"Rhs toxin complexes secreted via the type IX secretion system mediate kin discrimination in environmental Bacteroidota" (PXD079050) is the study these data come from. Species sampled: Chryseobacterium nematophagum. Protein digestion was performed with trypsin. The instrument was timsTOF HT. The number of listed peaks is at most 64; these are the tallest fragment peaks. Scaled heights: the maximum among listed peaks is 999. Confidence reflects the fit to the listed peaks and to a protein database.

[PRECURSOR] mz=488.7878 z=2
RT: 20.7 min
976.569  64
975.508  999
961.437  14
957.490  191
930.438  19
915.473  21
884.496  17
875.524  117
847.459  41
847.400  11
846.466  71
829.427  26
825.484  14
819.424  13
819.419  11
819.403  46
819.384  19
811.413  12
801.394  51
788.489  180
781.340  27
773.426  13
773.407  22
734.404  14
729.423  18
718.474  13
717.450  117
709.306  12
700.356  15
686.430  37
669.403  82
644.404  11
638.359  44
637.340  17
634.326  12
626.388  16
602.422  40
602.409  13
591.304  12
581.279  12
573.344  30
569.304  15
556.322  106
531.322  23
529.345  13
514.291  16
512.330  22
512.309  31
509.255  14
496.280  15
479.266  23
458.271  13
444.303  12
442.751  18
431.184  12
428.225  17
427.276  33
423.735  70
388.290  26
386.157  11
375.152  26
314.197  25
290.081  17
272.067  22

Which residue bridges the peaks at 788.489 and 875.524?
The distance between the peaks is 87.035, which fits the residue mass of serine (S), 87.032.

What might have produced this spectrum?
  TSADTILKK: 0.99

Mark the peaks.
mz,ion
375.152,b4
388.290,y3
602.422,y5
717.450,y6
788.489,y7
875.524,y8
976.569,prec